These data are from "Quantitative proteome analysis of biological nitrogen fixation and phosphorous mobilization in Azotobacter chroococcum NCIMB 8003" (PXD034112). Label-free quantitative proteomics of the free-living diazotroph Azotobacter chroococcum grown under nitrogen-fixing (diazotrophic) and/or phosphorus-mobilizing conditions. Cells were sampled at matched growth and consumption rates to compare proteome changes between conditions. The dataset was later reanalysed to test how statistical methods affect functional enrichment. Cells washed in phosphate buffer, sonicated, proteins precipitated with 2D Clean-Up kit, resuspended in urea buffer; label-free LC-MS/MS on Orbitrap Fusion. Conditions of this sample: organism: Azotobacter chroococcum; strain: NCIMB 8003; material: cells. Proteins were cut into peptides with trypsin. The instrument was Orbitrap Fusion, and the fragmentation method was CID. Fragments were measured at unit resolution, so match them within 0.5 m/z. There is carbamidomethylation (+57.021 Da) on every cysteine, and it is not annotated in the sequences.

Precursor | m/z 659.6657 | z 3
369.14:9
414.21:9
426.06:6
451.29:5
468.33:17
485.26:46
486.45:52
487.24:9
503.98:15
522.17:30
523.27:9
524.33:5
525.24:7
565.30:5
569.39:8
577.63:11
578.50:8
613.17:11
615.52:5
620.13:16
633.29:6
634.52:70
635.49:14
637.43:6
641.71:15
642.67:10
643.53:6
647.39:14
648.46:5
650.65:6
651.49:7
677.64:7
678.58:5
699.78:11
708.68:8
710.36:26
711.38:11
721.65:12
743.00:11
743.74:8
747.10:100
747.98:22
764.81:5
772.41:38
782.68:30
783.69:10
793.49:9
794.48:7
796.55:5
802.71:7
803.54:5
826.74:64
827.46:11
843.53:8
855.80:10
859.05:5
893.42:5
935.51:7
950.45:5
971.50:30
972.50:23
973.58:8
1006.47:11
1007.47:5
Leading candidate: ADQVAPGAPGAAPFWSYSGK
P(correct): 0.80
Assignments: 747.10 (y15^2+), 634.52 (y12^2+), 486.45 (y8^2+), 485.26 (b5), 782.68 (y16^2+), 971.50 (y8), 972.50 (y8 isotope), 468.33 (b11^2+ or b5-NH3), 503.98 (b12^2+), 1006.47 (b12), 414.21 (b4), 935.51 (b11), 1007.47 (b12 isotope), 565.30 (b6-NH3)